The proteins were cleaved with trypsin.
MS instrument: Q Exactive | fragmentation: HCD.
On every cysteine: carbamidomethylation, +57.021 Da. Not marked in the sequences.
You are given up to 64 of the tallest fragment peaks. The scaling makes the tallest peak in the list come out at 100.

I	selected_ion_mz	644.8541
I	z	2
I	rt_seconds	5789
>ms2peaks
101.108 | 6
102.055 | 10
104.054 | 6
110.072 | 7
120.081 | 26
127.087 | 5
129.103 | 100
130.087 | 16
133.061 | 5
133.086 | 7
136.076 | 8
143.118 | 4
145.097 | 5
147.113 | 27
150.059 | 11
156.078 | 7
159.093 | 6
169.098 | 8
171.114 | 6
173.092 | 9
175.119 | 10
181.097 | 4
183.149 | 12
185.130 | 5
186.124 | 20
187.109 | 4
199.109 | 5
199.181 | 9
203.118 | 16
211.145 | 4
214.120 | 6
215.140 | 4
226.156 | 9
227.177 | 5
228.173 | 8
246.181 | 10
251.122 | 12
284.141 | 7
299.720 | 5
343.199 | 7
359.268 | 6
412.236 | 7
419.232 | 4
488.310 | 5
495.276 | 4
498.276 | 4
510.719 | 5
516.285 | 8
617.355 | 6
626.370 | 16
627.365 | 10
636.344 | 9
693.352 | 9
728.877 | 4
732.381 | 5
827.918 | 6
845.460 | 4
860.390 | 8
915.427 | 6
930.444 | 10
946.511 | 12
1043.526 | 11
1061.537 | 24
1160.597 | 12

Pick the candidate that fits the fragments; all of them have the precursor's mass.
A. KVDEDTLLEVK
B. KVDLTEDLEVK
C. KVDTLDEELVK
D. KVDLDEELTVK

C

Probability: 99%
Annotated peaks: 147.11 is y1 | 246.18 is y2 | 359.27 is y3 | 488.31 is y4 | 617.36 is y5 | 732.38 is y6 | 845.46 is y7 | 946.51 is y8 | 1061.54 is y9 | 1160.60 is y10 | 228.17 is b2 | 343.20 is b3 | 930.44 is b8 | 1043.53 is b9 | 129.10 is y1-H2O | 130.09 is y1-NH3 | 211.15 is b2-NH3 | 101.11 is a1 | 636.34 is p-NH3 2+ | 102.06 is imm(E)